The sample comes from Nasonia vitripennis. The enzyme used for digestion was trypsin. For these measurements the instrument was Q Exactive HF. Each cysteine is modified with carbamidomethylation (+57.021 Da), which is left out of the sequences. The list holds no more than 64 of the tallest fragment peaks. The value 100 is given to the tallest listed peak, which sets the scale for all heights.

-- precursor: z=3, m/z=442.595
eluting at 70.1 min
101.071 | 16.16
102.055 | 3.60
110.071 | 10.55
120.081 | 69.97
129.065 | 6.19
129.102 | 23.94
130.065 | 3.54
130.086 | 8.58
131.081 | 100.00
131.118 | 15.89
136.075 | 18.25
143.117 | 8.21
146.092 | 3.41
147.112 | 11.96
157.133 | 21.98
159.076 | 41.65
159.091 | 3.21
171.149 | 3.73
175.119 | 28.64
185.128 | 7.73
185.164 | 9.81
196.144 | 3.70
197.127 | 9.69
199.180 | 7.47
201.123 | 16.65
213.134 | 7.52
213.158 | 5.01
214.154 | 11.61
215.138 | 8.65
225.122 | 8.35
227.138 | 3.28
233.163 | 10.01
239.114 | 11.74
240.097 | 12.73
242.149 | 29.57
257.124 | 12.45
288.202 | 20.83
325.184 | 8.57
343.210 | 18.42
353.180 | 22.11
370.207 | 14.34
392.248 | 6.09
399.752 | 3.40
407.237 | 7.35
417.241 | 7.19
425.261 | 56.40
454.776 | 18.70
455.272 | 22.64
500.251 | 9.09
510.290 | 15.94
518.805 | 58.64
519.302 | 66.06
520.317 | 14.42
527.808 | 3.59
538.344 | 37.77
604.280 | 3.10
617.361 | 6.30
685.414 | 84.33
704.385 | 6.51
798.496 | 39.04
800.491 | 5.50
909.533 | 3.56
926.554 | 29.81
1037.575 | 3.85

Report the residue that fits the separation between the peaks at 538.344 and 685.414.
Between the peaks lies a gap of 147.070, matching phenylalanine (F), for which the residue mass is 147.068.

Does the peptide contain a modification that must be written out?
Modifications to report: none.

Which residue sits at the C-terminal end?
R, that is, arginine.

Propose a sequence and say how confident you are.
SAIQQIFIHLR
Assignment confidence: 0.99
Alternative assignments: none

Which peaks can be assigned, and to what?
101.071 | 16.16 immonium Q
102.055 | 3.60 unassigned
110.071 | 10.55 immonium H
120.081 | 69.97 immonium F
129.065 | 6.19 unassigned
129.102 | 23.94 unassigned
130.065 | 3.54 unassigned
130.086 | 8.58 unassigned
131.081 | 100.00 a2
131.118 | 15.89 unassigned
136.075 | 18.25 unassigned
143.117 | 8.21 unassigned
146.092 | 3.41 unassigned
147.112 | 11.96 unassigned
157.133 | 21.98 internal AI-CO
159.076 | 41.65 b2
159.091 | 3.21 unassigned
171.149 | 3.73 unassigned
175.119 | 28.64 y1
185.128 | 7.73 internal AI
185.164 | 9.81 unassigned
196.144 | 3.70 unassigned
197.127 | 9.69 unassigned
199.180 | 7.47 unassigned
201.123 | 16.65 unassigned
213.134 | 7.52 y3²⁺
213.158 | 5.01 unassigned
214.154 | 11.61 internal IQ-CO
215.138 | 8.65 unassigned
225.122 | 8.35 unassigned
227.138 | 3.28 unassigned
233.163 | 10.01 unassigned
239.114 | 11.74 unassigned
240.097 | 12.73 unassigned
242.149 | 29.57 internal IQ
257.124 | 12.45 internal QQ
288.202 | 20.83 y2
325.184 | 8.57 unassigned
343.210 | 18.42 y5²⁺
353.180 | 22.11 unassigned
370.207 | 14.34 internal IQQ
392.248 | 6.09 unassigned
399.752 | 3.40 y6²⁺
407.237 | 7.35 unassigned
417.241 | 7.19 unassigned
425.261 | 56.40 y3
454.776 | 18.70 unassigned
455.272 | 22.64 y7-NH3²⁺
500.251 | 9.09 unassigned
510.290 | 15.94 unassigned
518.805 | 58.64 unassigned
519.302 | 66.06 y8-NH3²⁺
520.317 | 14.42 unassigned
527.808 | 3.59 y8²⁺
538.344 | 37.77 y4
604.280 | 3.10 unassigned
617.361 | 6.30 unassigned
685.414 | 84.33 y5
704.385 | 6.51 unassigned
798.496 | 39.04 y6
800.491 | 5.50 unassigned
909.533 | 3.56 y7-NH3
926.554 | 29.81 y7
1037.575 | 3.85 unassigned

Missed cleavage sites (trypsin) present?
Missed sites: 0.